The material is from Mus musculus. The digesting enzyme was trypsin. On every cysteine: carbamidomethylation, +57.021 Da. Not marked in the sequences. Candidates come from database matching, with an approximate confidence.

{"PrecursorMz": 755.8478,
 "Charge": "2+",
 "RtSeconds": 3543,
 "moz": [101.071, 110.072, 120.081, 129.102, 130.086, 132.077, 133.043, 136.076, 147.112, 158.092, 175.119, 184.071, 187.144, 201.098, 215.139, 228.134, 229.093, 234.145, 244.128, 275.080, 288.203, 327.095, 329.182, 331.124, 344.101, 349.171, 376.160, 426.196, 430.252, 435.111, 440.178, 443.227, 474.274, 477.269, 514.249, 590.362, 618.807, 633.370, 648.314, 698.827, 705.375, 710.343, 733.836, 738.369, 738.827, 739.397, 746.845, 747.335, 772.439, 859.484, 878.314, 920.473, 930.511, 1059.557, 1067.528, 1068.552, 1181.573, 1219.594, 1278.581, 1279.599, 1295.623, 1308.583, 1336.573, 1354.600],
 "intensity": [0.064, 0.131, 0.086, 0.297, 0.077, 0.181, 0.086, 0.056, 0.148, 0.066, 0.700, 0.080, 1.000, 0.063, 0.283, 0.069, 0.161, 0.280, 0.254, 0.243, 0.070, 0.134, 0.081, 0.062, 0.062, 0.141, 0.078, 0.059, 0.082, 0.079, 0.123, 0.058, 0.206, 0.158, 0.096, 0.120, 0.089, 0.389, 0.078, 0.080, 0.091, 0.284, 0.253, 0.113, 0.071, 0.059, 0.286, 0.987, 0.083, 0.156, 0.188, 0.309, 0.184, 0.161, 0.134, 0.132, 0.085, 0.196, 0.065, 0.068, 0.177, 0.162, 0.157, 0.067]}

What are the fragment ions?
y1 175.12
y2 288.20
y5 633.37
y8++ 474.27
y10++ 618.81
y11++ 698.83
b2 275.08
b3 435.11
b7 878.31
b11 1336.57
y1-NH3 158.09
y6-NH3 772.44
y7-NH3 859.48
y8-NH3 930.51
y9-NH3 1059.56
y10-NH3 1219.59
a11 1308.58
p-H2O++ 746.85
p-NH3++ 747.34
imm F 120.08
imm C(cam) 133.04

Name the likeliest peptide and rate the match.
NCCEASRPFTLR, 99%
Probable second peptide in the scan: TINNFSQDIKDSK [z=2] - y1 147.11, b2 215.14, y2 234.15, b3 329.18, y3 349.17, b4 443.23, y4 477.27, y6 705.38, y8 920.47, y9 1067.53, y10 1181.57, y11 1295.62